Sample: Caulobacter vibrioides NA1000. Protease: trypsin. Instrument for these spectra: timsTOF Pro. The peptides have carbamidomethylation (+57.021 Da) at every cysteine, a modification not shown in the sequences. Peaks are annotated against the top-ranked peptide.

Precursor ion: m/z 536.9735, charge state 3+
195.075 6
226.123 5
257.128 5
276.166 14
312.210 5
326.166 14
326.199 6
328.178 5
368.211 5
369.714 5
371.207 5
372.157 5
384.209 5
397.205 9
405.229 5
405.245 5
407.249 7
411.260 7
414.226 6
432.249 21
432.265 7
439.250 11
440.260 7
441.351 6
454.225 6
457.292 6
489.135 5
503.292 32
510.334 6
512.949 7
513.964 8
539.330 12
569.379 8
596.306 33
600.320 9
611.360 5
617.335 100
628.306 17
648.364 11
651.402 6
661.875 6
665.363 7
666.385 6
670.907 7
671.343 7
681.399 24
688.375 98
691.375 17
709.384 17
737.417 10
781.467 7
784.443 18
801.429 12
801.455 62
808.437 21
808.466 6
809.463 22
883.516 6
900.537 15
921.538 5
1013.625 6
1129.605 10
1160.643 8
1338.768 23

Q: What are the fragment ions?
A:
- 276.17: y2
- 397.21: internal APLD
- 432.25: y4
- 503.29: y5
- 596.31: b7
- 600.32: y6-NH3
- 617.34: y6
- 651.40: internal PLDIVI
- 671.34: y7-NH3
- 688.38: y7
- 691.38: b8-H2O
- 709.38: b8
- 784.44: y8-NH3
- 801.46: y8
- 808.47: b9
- 900.54: y9
- 921.54: b10
- 1013.63: y10
- 1160.64: b13-NH3
- 1338.77: y13

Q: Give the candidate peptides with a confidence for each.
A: AAGAPLDIVIANAGVTR
ID confidence: 99%